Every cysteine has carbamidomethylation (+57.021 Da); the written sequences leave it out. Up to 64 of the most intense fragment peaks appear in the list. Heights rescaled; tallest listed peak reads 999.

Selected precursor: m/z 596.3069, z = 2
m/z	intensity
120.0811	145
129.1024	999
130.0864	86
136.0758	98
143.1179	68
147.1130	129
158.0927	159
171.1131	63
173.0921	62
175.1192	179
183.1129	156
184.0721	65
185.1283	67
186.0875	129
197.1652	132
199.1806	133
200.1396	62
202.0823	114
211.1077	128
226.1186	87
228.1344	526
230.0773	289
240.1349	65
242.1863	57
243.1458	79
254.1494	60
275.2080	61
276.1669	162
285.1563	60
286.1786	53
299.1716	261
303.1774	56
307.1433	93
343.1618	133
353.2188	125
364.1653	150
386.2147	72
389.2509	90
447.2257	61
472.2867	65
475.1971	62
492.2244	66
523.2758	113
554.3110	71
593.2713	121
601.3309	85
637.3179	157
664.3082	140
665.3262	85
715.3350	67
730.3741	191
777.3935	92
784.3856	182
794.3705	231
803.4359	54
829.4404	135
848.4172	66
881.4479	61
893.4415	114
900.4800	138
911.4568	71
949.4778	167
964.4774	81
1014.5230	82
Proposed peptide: INAVEEM(+15.99)NKK
Estimated probability: 99%
Runners-up: none
Modified residues: oxidation on M7
Calculated mass: 1190.5965 Da
Backbone bonds with an ion: 7 of 9
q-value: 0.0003
From protein: Iron compound ABC transporter, periplasmic iron compound-binding protein, putative (TDE_0748, Q73PP9)
Position in protein: 225-234
Neutral mass: 1190.599 Da
Stretches of unproven order: I1-N2, E6-M7
Matched peaks: 147.1130: y1; 275.2080: y2; 389.2509: y3; 665.3262: y5; 794.3705: y6; 893.4415: y7; 447.2257: y7^2; 964.4774: y8; 228.1344: b2; 299.1716: b3; 129.1024: y1-H2O; 130.0864: y1-NH3; 472.2867: y4-CH4SO; 601.3309: y5-CH4SO; 730.3741: y6-CH4SO; 829.4404: y7-CH4SO; 900.4800: y8-CH4SO; 1014.5230: y9-CH4SO; 211.1077: b2-NH3; 200.1396: a2; 285.1563: int. NAV
Looks chimeric with: KITAIATQGCK, charge 2, m/z 595.83; its peaks: 242.1863: b2; 307.1433: y2; 364.1653: y3; 492.2244: y4; 593.2713: y5; 664.3082: y6; 777.3935: y7; 949.4778: y9

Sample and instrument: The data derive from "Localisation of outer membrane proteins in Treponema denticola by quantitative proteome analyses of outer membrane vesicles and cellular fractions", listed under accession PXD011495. Sample species: Treponema denticola ATCC 35405. The sample: strain: ATCC 35405. enzyme=trypsin. Mass spectrometer: Q Exactive. Fragmentation method: HCD.